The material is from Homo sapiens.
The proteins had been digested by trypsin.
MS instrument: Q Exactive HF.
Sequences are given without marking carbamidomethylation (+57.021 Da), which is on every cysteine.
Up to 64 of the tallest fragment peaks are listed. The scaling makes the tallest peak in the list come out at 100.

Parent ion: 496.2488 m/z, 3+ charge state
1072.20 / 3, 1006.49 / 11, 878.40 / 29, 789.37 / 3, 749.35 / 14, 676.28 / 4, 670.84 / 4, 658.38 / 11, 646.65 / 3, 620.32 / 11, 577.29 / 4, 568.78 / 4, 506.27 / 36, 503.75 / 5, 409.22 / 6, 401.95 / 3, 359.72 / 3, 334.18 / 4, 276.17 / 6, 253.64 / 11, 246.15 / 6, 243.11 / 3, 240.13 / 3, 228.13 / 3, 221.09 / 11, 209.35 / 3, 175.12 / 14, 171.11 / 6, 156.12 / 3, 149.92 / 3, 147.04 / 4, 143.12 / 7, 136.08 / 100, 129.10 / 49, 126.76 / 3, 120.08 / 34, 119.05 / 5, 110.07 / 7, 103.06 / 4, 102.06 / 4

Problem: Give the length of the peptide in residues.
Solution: Peptide length = 12 residues.

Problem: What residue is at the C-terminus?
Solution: Arginine, written R.

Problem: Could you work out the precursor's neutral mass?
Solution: 1485.725 Da. Working: subtract the proton mass 1.00728 from the m/z, then multiply by 3.

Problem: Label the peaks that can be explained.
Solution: 102.06 E immonium, 120.08 F immonium, 136.08 Y immonium, 143.12 int(GL-CO), 171.11 int(GL), 175.12 y1, 221.09 b2, 246.15 y2, 253.64 y4^2, 276.17 int(FK), 334.18 b3, 409.22 y3, 503.75 y8^2, 506.27 y4, 568.78 y9-NH3^2, 577.29 y9^2, 620.32 y5, 749.35 y6, 878.40 y7, 1006.49 y8

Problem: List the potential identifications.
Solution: YGLFKEENPYAR
Confidence: 0.99

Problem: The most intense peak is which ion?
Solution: m/z 136.08 is assigned as Y immonium, that is, the immonium ion of tyrosine.

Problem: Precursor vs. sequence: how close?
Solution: Using the theoretical m/z of 496.2490, one obtains an error of -0.4 ppm.

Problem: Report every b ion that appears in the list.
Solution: b2 and b3.